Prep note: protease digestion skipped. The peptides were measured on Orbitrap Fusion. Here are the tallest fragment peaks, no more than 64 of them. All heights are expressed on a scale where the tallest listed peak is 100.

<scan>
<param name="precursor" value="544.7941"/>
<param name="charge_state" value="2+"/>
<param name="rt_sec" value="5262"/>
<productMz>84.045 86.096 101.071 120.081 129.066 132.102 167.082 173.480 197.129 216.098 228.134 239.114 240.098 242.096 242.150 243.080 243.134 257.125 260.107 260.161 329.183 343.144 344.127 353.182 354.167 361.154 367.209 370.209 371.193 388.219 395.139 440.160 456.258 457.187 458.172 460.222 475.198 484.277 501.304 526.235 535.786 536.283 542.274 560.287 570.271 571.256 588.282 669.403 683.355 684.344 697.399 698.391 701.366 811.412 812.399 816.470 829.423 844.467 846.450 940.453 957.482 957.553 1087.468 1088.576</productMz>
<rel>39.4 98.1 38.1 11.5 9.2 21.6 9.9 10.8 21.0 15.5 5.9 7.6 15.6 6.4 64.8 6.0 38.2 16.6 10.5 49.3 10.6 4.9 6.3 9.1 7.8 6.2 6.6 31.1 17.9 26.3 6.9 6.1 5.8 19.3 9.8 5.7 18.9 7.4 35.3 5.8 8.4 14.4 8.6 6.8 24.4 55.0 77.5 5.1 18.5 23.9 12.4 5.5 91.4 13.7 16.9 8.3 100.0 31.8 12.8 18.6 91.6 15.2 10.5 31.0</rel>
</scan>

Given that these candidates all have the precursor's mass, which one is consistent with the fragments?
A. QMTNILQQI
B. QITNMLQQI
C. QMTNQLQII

Best fit: A
Compare the matched b and y ions: 11 for A, 9 for B and 5 for C.

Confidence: near certain
Assignments: b7 at 829.423, Imm-L/I at 86.096, b8 at 957.482, b6 at 701.366, b5 at 588.282, y2-H2O at 242.150, b5-NH3 at 571.256, y2 at 260.161, Imm-Q-NH3 at 84.045, y2-NH3 at 243.134, a1 at 101.071, y4 at 501.304, y3-H2O at 370.209, precursor at 1088.576, y3 at 388.219, b5-H2O at 570.271, b6-NH3 at 684.344, y1 at 132.102, b4-H2O at 457.187, b4 at 475.198, b8-NH3 at 940.453, b6-H2O at 683.355, y3-NH3 at 371.193, b7-NH3 at 812.399, internal-QQ at 257.125, internal-TN at 216.098, precursor-NH3^2 at 536.283, b7-H2O at 811.412, internal-TNI at 329.183, b2 at 260.107, b4-NH3 at 458.172, precursor-H2O^2 at 535.786, y4-NH3 at 484.277, a5 at 560.287, b2-H2O at 242.096, b3-NH3 at 344.127, b3 at 361.154, b2-NH3 at 243.080, internal-NI at 228.134, internal-MTNI at 460.222, b3-H2O at 343.144